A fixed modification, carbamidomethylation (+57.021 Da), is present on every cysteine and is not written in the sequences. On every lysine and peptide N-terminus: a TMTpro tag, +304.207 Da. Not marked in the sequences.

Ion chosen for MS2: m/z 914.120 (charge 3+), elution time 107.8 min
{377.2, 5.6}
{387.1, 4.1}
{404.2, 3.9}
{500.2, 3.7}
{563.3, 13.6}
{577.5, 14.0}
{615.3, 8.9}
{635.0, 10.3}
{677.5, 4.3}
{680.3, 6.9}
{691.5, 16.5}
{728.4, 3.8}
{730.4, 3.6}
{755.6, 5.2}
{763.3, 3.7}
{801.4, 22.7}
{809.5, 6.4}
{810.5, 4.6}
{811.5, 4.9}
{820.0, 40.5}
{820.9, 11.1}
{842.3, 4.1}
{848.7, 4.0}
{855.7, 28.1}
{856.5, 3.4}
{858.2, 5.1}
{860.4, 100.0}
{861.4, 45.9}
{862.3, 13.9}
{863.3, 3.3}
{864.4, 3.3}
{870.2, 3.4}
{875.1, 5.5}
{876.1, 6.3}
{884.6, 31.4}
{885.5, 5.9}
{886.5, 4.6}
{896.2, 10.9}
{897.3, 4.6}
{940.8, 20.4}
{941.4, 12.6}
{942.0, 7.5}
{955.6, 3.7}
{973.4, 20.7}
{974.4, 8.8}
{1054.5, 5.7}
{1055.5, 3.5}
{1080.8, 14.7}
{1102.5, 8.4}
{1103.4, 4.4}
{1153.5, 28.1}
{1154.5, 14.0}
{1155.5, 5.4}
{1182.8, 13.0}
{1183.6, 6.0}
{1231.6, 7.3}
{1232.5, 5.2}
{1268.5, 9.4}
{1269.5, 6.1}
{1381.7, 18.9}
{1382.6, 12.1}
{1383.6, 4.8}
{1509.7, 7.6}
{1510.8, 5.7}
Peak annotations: 377.2 -> y3; 404.2 -> b1; 563.3 -> y4; 577.5 -> b7 2+; 635.0 -> b8 2+; 691.5 -> b9 2+; 755.6 -> b10 2+; 763.3 -> y6; 809.5 -> b4; 820.0 -> b11 2+; 842.3 -> y7-H2O; 860.4 -> y7; 861.4 -> y7 isotope; 884.6 -> b12 2+; 940.8 -> b13 2+; 973.4 -> y8; 974.4 -> y8 isotope; 1054.5 -> b6; 1055.5 -> b6 isotope; 1080.8 -> b16-H2O 2+; 1102.5 -> y9; 1103.4 -> y9 isotope; 1153.5 -> b7; 1154.5 -> b7 isotope; 1182.8 -> b17 2+; 1231.6 -> y10; 1232.5 -> y10 isotope; 1268.5 -> b8; 1269.5 -> b8 isotope; 1381.7 -> b9; 1382.6 -> b9 isotope; 1509.7 -> b10; 1510.8 -> b10 isotope
Peptide call: VFEEMNVDLQEELPSLWN(deam)SR
Match confidence: 0.90
Mods: deamidation on N18
Molecular formula: C115[13C]7H187N27[15N]2O40S
Calculated monoisotopic mass: 2739.3386 Da
Explained intensity: 70%
Bond coverage: 13 of 19
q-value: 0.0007
Precursor neutral mass: 2739.338 Da
Stretches of unproven order: F2-E4, M5-N6, S15-L16, N18-R20

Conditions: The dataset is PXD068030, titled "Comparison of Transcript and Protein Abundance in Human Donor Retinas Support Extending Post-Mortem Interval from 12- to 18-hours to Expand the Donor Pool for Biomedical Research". This sample is of Homo sapiens origin. The digest was prepared with trypsin. The mass spectrometer used was Orbitrap Eclipse, with CID as the fragmentation method. Fragments were measured at unit resolution, so match them within 0.5 m/z.